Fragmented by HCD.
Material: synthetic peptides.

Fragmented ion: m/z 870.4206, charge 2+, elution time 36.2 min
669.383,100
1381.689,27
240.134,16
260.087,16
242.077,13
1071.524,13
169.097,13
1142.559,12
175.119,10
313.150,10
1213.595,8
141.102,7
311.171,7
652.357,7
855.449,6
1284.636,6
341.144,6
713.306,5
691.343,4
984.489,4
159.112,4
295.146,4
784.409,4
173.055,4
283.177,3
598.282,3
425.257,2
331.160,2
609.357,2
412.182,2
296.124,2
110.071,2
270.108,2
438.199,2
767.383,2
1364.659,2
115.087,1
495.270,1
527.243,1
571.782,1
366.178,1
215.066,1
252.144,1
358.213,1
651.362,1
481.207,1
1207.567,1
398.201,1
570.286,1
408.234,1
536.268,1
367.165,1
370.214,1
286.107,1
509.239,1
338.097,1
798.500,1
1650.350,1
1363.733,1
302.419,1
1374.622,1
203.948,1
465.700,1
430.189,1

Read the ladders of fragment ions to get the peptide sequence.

The precursor m/z of 870.4206 at charge 2+ translates to a neutral mass of 1738.827 Da.

y ladder from the C-terminus, baseline water + proton = 19.018:
y1 175.119: +156.101 = R
y3 425.257: +250.138 = maybe H + L/I; order not shown
y5 669.383: +244.126 = maybe F + P, or L/I + M; order not shown
y6 784.409: +115.026 = D
y7 855.449: +71.040 = A
y8 984.489: +129.040 = E
y9 1071.524: +87.035 = S
y10 1142.559: +71.035 = A
y11 1213.595: +71.036 = A
y12 1284.636: +71.041 = A
y13 1381.689: +97.053 = P
From: last y ion; to: whole peptide (MH+); difference: 358.14 = residues left unassigned

Beginning at a proton (1.007), read the b ions from the N-terminus:
b2 173.055: +172.048 = maybe D + G; order not shown
b3 260.087: +87.032 = S
b? 527.243: +267.156 = residues left unassigned
b? 598.282: +71.039 = A

Across the two ladders, b 260.087 to the complement of y 1381.689: 99.07 = V

Result: [gap 172.048]SVPAAASEAD[gap 244.126][gap 250.138]R, incomplete where a mass is shown.

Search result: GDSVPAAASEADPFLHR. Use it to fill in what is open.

172.048 Da is GD, whose residues add up to 172.048.
244.126 Da is PF, whose residues add up to 244.121.
250.138 Da is LH, whose residues add up to 250.143.
The whole peptide comes to 1738.827 Da, against 1738.827 measured.

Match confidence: 99%
Fragment annotation: y5 at 669.38, y13 at 1381.69, int(PAA) at 240.13, b3 at 260.09, b3-H2O at 242.08, y9 at 1071.52, int(PA) at 169.10, y10 at 1142.56, y1 at 175.12, y11 at 1213.60, int(PA-CO) at 141.10, int(PAAA) at 311.17, y5-NH3 at 652.36, y7 at 855.45, y12 at 1284.64, b4-H2O at 341.14, y13++ at 691.34, y8 at 984.49, y6 at 784.41, b2 at 173.06, b7 at 598.28, y3 at 425.26, immonium H at 110.07, b5-H2O at 438.20, y6-NH3 at 767.38, y13-NH3 at 1364.66, int(PFLH) at 495.27, b6 at 527.24, y10++ at 571.78, int(PFL) at 358.21, int(PAAAS) at 398.20, a7 at 570.29, y3-NH3 at 408.23, y9++ at 536.27, b6-H2O at 509.24